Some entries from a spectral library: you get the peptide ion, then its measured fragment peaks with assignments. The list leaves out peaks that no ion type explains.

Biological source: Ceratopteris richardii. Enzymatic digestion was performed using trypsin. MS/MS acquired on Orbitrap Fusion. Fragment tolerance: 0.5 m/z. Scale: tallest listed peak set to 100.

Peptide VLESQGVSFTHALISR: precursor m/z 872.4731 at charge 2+
375.2 7 y3
488.3 8 y4
559.4 15 y5
658.4 6 y12^2
692.9 4 y13-18^2
696.4 24 y6 or b7-17
702.0 43 y13^2
713.4 6 b7
766.4 36 y14^2
797.4 27 y7
798.3 9 y7 M+1
823.1 13 y15^2
863.6 24 parent-18^2
944.5 23 y8
945.5 10 y8 M+1
1031.5 100 y9
1032.5 39 y9 M+1
1130.6 19 y10
1131.6 8 y10 M+1
1185.5 10 b11
1186.6 5 b11 M+1
1187.6 71 y11
1188.7 25 y11 M+1
1256.6 15 b12
1257.6 5 b12 M+1
1315.7 11 y12
1369.7 15 b13
1370.7 5 b13 M+1
1402.7 13 y13
1482.8 21 b14
1483.8 11 b14 M+1
1531.9 6 y14
P(correct): 99%

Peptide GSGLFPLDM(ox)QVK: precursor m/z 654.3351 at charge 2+
287.2 7 a4
315.2 6 b4
423.7 2 y7^2
434.2 16 a5
444.2 15 b5-18
445.3 2 b5-18 M+1
462.2 29 b5
463.1 5 b5 M+1
497.4 15 y8^2
521.3 2 y4
554.0 2 y9^2
636.4 15 y5
637.3 3 y5 M+1
645.5 19 parent-18^2
749.4 3 y6
787.4 2 b8
846.4 100 y7
847.4 34 y7 M+1
993.4 30 y8
994.4 12 y8 M+1
1062.5 2 b10
1161.6 6 b11
1162.4 2 b11 M+1
P(correct): 99%